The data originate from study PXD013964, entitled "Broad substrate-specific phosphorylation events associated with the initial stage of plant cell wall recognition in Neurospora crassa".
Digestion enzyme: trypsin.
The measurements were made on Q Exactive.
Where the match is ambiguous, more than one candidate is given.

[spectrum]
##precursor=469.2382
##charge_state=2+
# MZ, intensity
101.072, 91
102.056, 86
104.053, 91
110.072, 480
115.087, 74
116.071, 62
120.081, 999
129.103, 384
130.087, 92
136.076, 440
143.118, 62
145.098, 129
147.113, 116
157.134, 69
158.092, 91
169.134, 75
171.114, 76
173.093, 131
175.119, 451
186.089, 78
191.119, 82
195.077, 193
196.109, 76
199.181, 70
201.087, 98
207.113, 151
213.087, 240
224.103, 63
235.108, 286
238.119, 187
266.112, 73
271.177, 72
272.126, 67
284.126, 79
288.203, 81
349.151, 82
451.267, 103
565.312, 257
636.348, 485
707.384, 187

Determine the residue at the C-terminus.
Residue: arginine (R).

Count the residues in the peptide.
It contains 8 residues.

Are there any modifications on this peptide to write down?
Yes. To report: acetylation on the N-terminus.

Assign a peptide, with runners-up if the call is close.
[+42.0106]-STAANYLR
Estimated probability: 99%

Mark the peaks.
a_1+ (102.056) | immonium Y (136.076) | y_1-NH3+ (158.092) | y_1+ (175.119) | b_2-H2O+ (213.087) | y_2-NH3+ (271.177) | b_3-H2O+ (284.126) | y_2+ (288.203) | int ANY (349.151) | y_3+ (451.267) | y_4+ (565.312) | y_5+ (636.348) | y_6+ (707.384)